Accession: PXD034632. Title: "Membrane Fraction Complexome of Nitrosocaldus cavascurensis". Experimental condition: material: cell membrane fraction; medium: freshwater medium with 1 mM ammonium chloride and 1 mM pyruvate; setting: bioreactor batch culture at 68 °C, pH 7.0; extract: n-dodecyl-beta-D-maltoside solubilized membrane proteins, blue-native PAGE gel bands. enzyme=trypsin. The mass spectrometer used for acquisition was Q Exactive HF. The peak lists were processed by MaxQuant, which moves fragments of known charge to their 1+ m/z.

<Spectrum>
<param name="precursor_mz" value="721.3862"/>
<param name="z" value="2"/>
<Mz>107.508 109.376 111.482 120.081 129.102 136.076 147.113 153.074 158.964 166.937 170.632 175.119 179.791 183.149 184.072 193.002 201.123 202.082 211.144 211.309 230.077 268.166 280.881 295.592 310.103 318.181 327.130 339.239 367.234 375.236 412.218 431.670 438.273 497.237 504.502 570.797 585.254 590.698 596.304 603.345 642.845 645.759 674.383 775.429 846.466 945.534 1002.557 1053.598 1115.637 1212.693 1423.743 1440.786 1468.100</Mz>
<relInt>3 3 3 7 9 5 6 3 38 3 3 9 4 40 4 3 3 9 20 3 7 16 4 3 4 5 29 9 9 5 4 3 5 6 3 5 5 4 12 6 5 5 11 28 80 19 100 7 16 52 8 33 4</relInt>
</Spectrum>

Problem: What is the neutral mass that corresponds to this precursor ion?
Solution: Taking the proton mass 1.00728 off the m/z and then multiplying by 2 gives 1440.758 Da.

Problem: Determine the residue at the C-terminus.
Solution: Arginine [R].

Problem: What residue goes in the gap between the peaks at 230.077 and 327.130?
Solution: Here the gap is 97.053, a match for proline (P) with its residue mass of 97.053.

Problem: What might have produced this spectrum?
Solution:
1. NDPIGVATAVELSR (0.99)

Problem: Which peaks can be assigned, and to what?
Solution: 175.119 y1 | 375.236 y3 | 603.345 y5 | 674.383 y6 | 775.429 y7 | 846.466 y8 | 945.534 y9 | 1002.557 y10 | 1115.637 y11 | 1212.693 y12 | 230.077 b2 | 327.130 b3 | 497.237 b5 | 596.304 b6 | 310.103 b3-NH3 | 202.082 a2 | 183.149 int(PI-CO) | 201.123 int(LS) | 211.144 int(PI) | 268.166 int(PIG) | 367.234 int(PIGV) | 438.273 int(PIGVA)